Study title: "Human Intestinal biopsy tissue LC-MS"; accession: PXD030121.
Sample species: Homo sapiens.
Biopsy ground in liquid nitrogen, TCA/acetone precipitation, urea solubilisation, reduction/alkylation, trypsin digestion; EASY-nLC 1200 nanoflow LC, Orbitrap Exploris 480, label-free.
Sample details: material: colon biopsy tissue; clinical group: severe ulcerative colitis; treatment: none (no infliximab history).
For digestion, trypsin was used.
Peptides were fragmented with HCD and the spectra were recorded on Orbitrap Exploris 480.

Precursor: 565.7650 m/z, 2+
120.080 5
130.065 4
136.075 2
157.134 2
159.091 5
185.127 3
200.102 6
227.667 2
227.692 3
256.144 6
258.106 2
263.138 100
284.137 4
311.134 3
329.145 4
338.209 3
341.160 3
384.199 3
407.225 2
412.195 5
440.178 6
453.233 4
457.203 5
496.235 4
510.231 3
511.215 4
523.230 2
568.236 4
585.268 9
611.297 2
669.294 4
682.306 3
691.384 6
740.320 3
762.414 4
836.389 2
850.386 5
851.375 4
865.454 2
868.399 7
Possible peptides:
* QEAQAGPWPF, 99%
Modifications: none; Chemical formula: C53H71N13O15; Monoisotopic mass: 1129.5193 Da; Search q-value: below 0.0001; Cleavage: one end was not made by the enzyme
What each peak is: y2 at 263.138, b6 at 585.268, b8 at 868.399, internal AQ at 200.102, b4-NH3 at 440.178, internal PW-CO at 256.144, imm. F at 120.080, internal AGPW at 412.195, b8-H2O at 850.386, imm. W at 159.091, b4 at 457.203, b3 at 329.145, internal PW at 284.137, b5-NH3 at 511.215, b8-NH3 at 851.375, b6-NH3 at 568.236, b7 at 682.306, internal GPW at 341.160, b5-H2O at 510.231, b3-H2O at 311.134, b2 at 258.106